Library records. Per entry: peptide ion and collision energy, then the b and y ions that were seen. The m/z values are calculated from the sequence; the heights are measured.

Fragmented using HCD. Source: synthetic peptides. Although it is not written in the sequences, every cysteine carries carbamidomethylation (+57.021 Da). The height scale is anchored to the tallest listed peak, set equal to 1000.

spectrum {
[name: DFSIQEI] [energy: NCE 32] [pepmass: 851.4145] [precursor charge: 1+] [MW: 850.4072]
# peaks
• 132.10, 647 (y1)
• 263.10, 761 (b2)
• 350.13, 1000 (b3)
• 389.20, 290 (y3)
• 463.22, 150 (b4)
• 591.28, 104 (b5)
}

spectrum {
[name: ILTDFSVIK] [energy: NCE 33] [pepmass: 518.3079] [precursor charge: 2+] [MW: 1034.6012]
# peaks
• 147.11, 92 (y1)
• 227.18, 284 (b2)
• 260.20, 182 (y2)
• 328.22, 18 (b3)
• 359.27, 73 (y3)
• 405.22, 4 (y7²⁺)
• 443.25, 4 (b4)
• 446.30, 99 (y4)
• 461.77, 4 (y8²⁺)
• 590.32, 3 (b5)
• 593.37, 247 (y5)
• 677.35, 4 (b6)
• 708.39, 163 (y6)
• 776.42, 8 (b7)
• 809.44, 1000 (y7)
• 922.52, 284 (y8)
}

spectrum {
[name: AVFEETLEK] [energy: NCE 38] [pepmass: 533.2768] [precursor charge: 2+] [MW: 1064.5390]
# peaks
• 147.11, 516 (y1)
• 171.11, 1000 (b2)
• 276.16, 838 (y2)
• 318.18, 60 (b3)
• 389.24, 703 (y3)
• 447.22, 14 (b4)
• 448.22, 36 (y7²⁺)
• 490.29, 710 (y4)
• 576.27, 25 (b5)
• 619.33, 695 (y5)
• 748.37, 663 (y6)
• 895.44, 778 (y7)
• 994.51, 22 (y8)
}

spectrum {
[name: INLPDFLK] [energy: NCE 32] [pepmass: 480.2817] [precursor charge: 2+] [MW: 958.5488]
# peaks
• 147.11, 108 (y1)
• 228.13, 897 (b2)
• 260.20, 74 (y2)
• 310.18, 40 (y5²⁺)
• 341.22, 50 (b3)
• 366.72, 10 (y6²⁺)
• 407.27, 196 (y3)
• 522.29, 107 (y4)
• 619.34, 1000 (y5)
• 700.37, 27 (b6)
• 732.43, 426 (y6)
• 813.45, 5 (b7)
• 846.47, 414 (y7)
}

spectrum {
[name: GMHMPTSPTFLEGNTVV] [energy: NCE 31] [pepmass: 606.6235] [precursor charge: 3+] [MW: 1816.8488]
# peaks
• 118.09, 577 (y1)
• 217.15, 285 (y2)
• 326.13, 852 (b3)
• 457.17, 1000 (b4)
• 470.70, 105 (b9²⁺)
• 544.24, 69 (b10²⁺)
• 554.22, 106 (b5)
• 600.78, 73 (b11²⁺)
• 618.31, 71 (y6)
• 655.27, 65 (b6)
• 665.30, 199 (b12²⁺)
• 693.81, 117 (b13²⁺)
• 750.83, 182 (b14²⁺)
• 801.36, 149 (b15²⁺)
• 839.35, 134 (b8)
• 1087.47, 102 (b10)
• 1200.55, 133 (b11)
}

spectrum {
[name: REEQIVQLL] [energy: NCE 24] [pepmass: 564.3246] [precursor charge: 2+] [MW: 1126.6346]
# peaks
• 132.10, 748 (y1)
• 245.19, 462 (y2)
• 328.67, 56 (b5²⁺)
• 373.24, 93 (y3)
• 378.21, 274 (b6²⁺)
• 442.24, 252 (b7²⁺)
• 498.78, 573 (b8²⁺)
• 656.34, 324 (b5)
• 755.40, 470 (b6)
• 883.46, 1000 (b7)
}

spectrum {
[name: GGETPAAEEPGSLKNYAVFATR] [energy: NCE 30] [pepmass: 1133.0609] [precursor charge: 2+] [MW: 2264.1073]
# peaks
• 115.05, 39 (b2)
• 175.12, 75 (y1)
• 244.09, 122 (b3)
• 276.17, 43 (y2)
• 345.14, 152 (b4)
• 347.20, 93 (y3)
• 442.19, 39 (b5)
• 494.27, 166 (y4)
• 513.23, 63 (b6)
• 584.27, 150 (b7)
• 593.34, 81 (y5)
• 664.38, 90 (y6)
• 712.39, 222 (y13²⁺)
• 713.31, 137 (b8)
• 776.91, 68 (y14²⁺)
• 827.44, 88 (y7)
• 841.43, 47 (y15²⁺)
• 842.35, 194 (b9)
• 876.95, 109 (y16²⁺)
• 912.47, 19 (y17²⁺)
• 941.48, 170 (y8)
• 960.99, 604 (y18²⁺)
• 996.43, 9 (b11)
• 1011.52, 108 (y19²⁺)
• 1069.58, 131 (y9)
• 1076.04, 14 (y20²⁺)
• 1083.46, 14 (b12)
• 1182.66, 78 (y10)
• 1196.54, 18 (b13)
• 1269.69, 37 (y11)
• 1324.64, 10 (b14)
• 1326.72, 60 (y12)
• 1423.77, 1000 (y13)
• 1552.81, 200 (y14)
• 1681.85, 132 (y15)
• 1752.89, 64 (y16)
• 1920.98, 58 (y18)
}

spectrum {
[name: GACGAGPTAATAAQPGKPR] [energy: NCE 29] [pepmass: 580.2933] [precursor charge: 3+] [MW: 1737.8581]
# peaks
• 129.07, 149 (b2)
• 175.12, 74 (y1)
• 272.17, 158 (y2)
• 277.67, 112 (y5²⁺)
• 289.10, 434 (b3)
• 346.12, 78 (b4)
• 554.34, 602 (y5)
• 633.35, 515 (y13²⁺)
• 661.86, 927 (y14²⁺)
• 697.38, 207 (y15²⁺)
• 725.89, 1000 (y16²⁺)
• 753.44, 208 (y7)
• 805.91, 232 (y17²⁺)
• 925.52, 136 (y9)
• 996.56, 108 (y10)
}

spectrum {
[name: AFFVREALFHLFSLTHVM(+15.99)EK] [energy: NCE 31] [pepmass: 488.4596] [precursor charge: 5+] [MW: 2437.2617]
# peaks
• 147.11, 481 (y1)
• 219.11, 585 (b2)
• 276.16, 224 (y2)
• 330.16, 516 (y5²⁺)
• 380.69, 258 (y6²⁺)
• 423.19, 523 (y3)
• 437.23, 137 (y7²⁺)
• 453.24, 501 (y11³⁺)
• 480.74, 413 (y8²⁺)
• 522.26, 1000 (y4)
• 554.28, 705 (y9²⁺)
• 560.31, 221 (b14³⁺)
• 610.82, 453 (y10²⁺)
• 659.32, 675 (y5)
• 666.37, 177 (b11²⁺)
• 679.35, 344 (y11²⁺)
• 750.39, 188 (b6)
• 760.37, 421 (y6)
• 873.45, 143 (y7)
• 960.48, 301 (y8)
• 1107.55, 175 (y9)
}

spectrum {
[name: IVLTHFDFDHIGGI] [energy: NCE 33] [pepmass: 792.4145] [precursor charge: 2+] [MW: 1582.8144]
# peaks
• 132.10, 68 (y1)
• 189.12, 114 (y2)
• 213.16, 1000 (b2)
• 246.14, 114 (y3)
• 326.24, 182 (b3)
• 359.23, 120 (y4)
• 427.29, 82 (b4)
• 496.29, 223 (y5)
• 544.77, 35 (b9²⁺)
• 564.35, 132 (b5)
• 579.27, 341 (y10²⁺)
• 611.31, 79 (y6)
• 613.30, 829 (b10²⁺)
• 629.80, 256 (y11²⁺)
• 669.85, 91 (b11²⁺)
• 686.34, 217 (y12²⁺)
• 698.36, 128 (b12²⁺)
• 711.42, 116 (b6)
• 726.87, 150 (b13²⁺)
• 735.87, 150 (y13²⁺)
• 758.38, 121 (y7)
• 826.45, 120 (b7)
• 873.41, 197 (y8)
• 973.51, 70 (b8)
• 1020.48, 355 (y9)
• 1088.54, 899 (b9)
• 1157.54, 304 (y10)
• 1225.60, 188 (b10)
• 1258.59, 207 (y11)
• 1338.68, 32 (b11)
• 1371.67, 151 (y12)
}

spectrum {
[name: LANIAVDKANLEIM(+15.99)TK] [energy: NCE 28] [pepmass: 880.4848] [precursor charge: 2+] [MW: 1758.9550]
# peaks
• 147.11, 76 (y1)
• 185.13, 113 (b2)
• 248.16, 254 (y2)
• 299.17, 1000 (b3)
• 395.20, 307 (y3)
• 412.26, 300 (b4)
• 483.29, 307 (b5)
• 508.28, 231 (y4)
• 532.29, 27 (y9²⁺)
• 582.36, 153 (b6)
• 589.81, 25 (y10²⁺)
• 626.85, 71 (b12²⁺)
• 637.32, 152 (y5)
• 639.34, 35 (y11²⁺)
• 674.86, 189 (y12²⁺)
• 683.39, 27 (b13²⁺)
• 697.39, 89 (b7)
• 731.40, 107 (y13²⁺)
• 750.41, 77 (y6)
• 788.42, 385 (y14²⁺)
• 807.43, 14 (b15²⁺)
• 823.94, 187 (y15²⁺)
• 825.48, 38 (b8)
• 864.45, 167 (y7)
• 896.52, 118 (b9)
• 935.49, 313 (y8)
• 1010.56, 55 (b10)
• 1063.58, 214 (y9)
• 1123.65, 80 (b11)
• 1178.61, 427 (y10)
• 1252.69, 142 (b12)
• 1277.68, 349 (y11)
• 1348.71, 471 (y12)
• 1365.77, 84 (b13)
• 1461.80, 39 (y13)
• 1512.81, 36 (b14)
}